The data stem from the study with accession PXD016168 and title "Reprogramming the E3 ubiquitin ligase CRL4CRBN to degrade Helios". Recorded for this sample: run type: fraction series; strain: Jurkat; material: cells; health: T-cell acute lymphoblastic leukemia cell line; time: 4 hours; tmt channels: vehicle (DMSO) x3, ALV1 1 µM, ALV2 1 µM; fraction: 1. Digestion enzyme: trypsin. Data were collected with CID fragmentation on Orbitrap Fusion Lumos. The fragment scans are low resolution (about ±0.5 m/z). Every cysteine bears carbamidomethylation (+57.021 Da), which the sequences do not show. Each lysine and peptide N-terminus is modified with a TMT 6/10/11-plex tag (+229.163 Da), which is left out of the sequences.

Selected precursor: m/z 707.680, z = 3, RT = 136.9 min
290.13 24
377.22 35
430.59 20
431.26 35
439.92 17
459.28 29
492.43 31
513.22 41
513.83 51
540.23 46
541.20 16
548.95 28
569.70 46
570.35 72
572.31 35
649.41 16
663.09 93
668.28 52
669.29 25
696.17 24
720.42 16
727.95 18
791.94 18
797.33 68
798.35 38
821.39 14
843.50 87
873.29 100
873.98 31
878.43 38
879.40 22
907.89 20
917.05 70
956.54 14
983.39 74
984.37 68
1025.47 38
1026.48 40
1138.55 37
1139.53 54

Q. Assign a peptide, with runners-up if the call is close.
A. QYQATGFLWEQYSDR (prob. 99%)

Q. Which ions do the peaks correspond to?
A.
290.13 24 y2
377.22 35 y3
430.59 20 none
431.26 35 none
439.92 17 b6 2+
459.28 29 none
492.43 31 y7 2+
513.22 41 b7 2+
513.83 51 none
540.23 46 y4
541.20 16 y4 M+1
548.95 28 y8 2+
569.70 46 b8 2+
570.35 72 none
572.31 35 none
649.41 16 b3
663.09 93 b9 2+
668.28 52 y5
669.29 25 y5 M+1
696.17 24 none
720.42 16 b4
727.95 18 none
791.94 18 none
797.33 68 y6
798.35 38 y6 M+1
821.39 14 b5
843.50 87 none
873.29 100 none
873.98 31 none
878.43 38 b6
879.40 22 b6 M+1
907.89 20 b13-H2O 2+ or b13-NH3 2+
917.05 70 none
956.54 14 none
983.39 74 y7
984.37 68 none
1025.47 38 b7
1026.48 40 none
1138.55 37 b8
1139.53 54 none

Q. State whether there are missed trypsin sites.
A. Count: 0.

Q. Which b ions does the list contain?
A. b3, b4, b5, b6, b7, b8 and b9.

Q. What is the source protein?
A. Mannosyl-oligosaccharide glucosidase (MOGS, Q13724), residues 798 to 812.

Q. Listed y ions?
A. y2, y3, y4, y5, y6, y7 and y8.